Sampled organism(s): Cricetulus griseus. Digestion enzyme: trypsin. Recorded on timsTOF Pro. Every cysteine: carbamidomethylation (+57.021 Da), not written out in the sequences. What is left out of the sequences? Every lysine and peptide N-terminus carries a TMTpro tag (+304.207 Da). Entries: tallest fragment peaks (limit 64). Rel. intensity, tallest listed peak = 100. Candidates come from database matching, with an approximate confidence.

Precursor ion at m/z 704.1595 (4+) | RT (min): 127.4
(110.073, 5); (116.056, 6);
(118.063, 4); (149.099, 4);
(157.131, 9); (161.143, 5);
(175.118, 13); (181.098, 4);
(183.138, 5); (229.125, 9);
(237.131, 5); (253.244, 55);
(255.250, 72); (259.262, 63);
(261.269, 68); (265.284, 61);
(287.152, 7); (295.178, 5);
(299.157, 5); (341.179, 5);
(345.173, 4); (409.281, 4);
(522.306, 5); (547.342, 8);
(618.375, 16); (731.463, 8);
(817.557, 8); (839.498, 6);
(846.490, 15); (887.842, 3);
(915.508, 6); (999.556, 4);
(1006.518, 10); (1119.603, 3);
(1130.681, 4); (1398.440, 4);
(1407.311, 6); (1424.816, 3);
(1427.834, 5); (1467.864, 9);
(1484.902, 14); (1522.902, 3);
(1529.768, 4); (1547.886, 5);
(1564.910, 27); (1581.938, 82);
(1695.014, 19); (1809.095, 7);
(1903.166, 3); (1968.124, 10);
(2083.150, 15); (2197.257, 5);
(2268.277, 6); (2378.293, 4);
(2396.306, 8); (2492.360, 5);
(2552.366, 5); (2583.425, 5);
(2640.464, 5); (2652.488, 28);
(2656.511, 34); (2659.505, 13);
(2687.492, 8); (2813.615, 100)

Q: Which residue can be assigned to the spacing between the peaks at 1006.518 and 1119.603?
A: The residue mass of leucine or isoleucine (L/I) is 113.084, which matches the gap of 113.085.

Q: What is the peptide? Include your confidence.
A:
* LEALDCILPPTRPTDKPLR, probability 0.99

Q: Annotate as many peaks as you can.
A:
- y1 +R, 175.12
- y4 +KPL, 817.56
- y4²⁺, 409.28
- y7 +PTD, 1130.68
- y10 +PTR, 1484.90
- y11 +P, 1581.94
- y12 +L, 1695.01
- y14 +CI, 1968.12
- y15 +D, 2083.15
- y18 +EAL, 2396.31
- b2 +LE, 547.34
- b3 +A, 618.38
- b4 +L, 731.46
- b5 +D, 846.49
- b6 +C, 1006.52
- b7 +I, 1119.60
- y10-NH3, 1467.86
- y11-NH3, 1564.91
- y12-NH3²⁺, 839.50
- y18-H2O, 2378.29
- parent²⁺, 1407.31
- parent, 2813.62

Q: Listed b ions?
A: b2, b3, b4, b5, b6 and b7.

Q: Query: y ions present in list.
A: y1, y4, y7, y10, y11, y12, y14, y15 and y18.

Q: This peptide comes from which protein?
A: Elongation factor 1-alpha 1 (EEF1A1, P62629), residues 229 to 247; the same sequence is also encoded elsewhere (other genes: 5).

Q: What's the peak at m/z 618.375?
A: m/z 618.375 is b3: the first 3 residues (LEA), charge 1+.